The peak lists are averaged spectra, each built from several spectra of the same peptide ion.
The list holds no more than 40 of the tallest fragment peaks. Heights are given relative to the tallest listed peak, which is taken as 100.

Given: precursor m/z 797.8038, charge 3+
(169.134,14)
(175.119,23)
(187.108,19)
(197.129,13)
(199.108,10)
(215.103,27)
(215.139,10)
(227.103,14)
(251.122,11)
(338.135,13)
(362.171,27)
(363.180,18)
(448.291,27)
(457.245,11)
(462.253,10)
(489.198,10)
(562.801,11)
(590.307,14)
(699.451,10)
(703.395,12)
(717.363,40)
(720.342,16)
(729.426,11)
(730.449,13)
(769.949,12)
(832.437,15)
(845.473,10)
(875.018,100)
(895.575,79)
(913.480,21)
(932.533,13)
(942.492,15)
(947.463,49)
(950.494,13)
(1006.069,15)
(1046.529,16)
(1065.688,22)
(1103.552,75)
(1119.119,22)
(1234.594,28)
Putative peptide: GLSDKQLAEISALGLPVIVKPSR
Posterior probability: 0.60
Runners-up: anything else 0.40
Peak identities:
175.119  y1
448.291  y8++
562.801  b11-H2O++
699.451  y6
895.575  y8
942.492  b9
1065.688  y10

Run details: Species: Escherichia coli. Peptide fragmentation: HCD.